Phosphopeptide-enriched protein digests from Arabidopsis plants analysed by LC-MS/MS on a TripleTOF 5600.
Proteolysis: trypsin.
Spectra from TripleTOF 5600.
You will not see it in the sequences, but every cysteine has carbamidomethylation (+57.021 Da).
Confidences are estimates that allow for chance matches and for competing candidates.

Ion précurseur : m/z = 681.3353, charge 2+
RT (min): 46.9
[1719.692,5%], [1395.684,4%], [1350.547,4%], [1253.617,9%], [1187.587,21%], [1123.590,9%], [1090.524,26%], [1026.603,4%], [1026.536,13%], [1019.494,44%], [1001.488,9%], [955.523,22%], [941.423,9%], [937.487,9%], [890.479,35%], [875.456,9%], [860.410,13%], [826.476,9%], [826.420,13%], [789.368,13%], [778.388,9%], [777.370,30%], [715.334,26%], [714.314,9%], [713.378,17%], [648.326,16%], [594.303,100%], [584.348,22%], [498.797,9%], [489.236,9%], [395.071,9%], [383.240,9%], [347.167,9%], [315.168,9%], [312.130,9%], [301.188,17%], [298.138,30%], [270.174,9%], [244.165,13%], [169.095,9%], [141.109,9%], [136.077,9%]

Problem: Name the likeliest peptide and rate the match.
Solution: {"SSPAELESLM[Oxidation]GPK": 0.99}

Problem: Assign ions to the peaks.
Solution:
244.165 → y2
301.188 → y3
648.326 → y6
777.370 → y7
890.479 → y8
1019.494 → y9
1090.524 → y10
1187.587 → y11
594.303 → y11^2
714.314 → b7
713.378 → y7-CH4SO
1001.488 → y9-H2O
1026.536 → y10-CH4SO
1123.590 → y11-CH4SO
169.095 → PA internal
298.138 → PAE internal

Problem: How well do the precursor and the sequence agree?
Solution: m/z (calc) = 681.3345; error = +1.2 ppm.

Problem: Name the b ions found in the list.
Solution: b7.

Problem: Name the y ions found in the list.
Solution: y2, y3, y6, y7, y8, y9, y10 and y11.